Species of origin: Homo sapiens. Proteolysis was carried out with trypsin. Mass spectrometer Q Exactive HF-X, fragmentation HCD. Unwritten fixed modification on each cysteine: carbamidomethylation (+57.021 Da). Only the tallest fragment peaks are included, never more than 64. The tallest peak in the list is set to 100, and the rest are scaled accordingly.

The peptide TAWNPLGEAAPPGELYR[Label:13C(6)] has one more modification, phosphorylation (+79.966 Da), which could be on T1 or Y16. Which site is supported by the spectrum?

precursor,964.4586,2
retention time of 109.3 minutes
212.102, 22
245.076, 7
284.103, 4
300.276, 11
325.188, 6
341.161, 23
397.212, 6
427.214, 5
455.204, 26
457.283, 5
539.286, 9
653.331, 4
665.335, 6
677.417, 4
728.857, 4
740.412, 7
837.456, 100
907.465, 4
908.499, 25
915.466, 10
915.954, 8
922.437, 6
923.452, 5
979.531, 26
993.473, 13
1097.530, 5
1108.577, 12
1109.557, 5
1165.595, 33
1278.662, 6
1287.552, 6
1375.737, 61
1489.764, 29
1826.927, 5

The site is T1, that is, T[Phospho]AWNPLGEAAPPGELYR[Label:13C(6)]. The site that agrees with y7 at 837.456, y11 at 1165.595 and y13 at 1375.737 is T1 and not Y16.

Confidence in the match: 99%
Peak annotations:
| m/z | ion |
|---|---|
| 212.10 | internal NP |
| 325.19 | internal NPL |
| 341.16 | b3-H3PO4 |
| 455.20 | b4-H3PO4 |
| 457.28 | y3 |
| 539.29 | internal PLGEAA |
| 665.34 | b6-H3PO4 |
| 740.41 | y6 |
| 837.46 | y7 |
| 908.50 | y8 |
| 915.47 | precursor-H3PO4^2 |
| 922.44 | b9-H3PO4 |
| 979.53 | y9 |
| 993.47 | b10-H3PO4 |
| 1108.58 | y10 |
| 1165.60 | y11 |
| 1278.66 | y12 |
| 1375.74 | y13 |
| 1489.76 | y14 |